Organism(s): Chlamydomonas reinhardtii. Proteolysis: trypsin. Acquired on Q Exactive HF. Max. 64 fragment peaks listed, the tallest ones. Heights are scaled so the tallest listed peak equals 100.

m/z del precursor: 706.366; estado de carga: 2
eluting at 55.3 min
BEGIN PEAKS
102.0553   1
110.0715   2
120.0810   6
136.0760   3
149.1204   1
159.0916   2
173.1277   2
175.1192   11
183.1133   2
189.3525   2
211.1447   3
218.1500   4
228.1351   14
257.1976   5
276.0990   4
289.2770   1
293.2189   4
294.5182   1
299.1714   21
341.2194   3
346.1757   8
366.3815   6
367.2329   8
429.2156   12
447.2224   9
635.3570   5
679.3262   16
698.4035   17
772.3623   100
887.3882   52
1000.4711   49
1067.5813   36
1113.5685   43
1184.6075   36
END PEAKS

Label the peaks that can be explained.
[(175.1192, "y1"), (772.3623, "y6"), (887.3882, "y7"), (1000.4711, "y8"), (1113.5685, "y9"), (1184.6075, "y10"), (228.1351, "b2"), (299.1714, "b3"), (102.0553, "imm. E"), (120.0810, "imm. F"), (136.0760, "imm. Y")]

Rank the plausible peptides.
LNALIDGTYFER
Estimated probability: 99%
Alternatives: none found

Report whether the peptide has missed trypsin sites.
Missed sites: 0.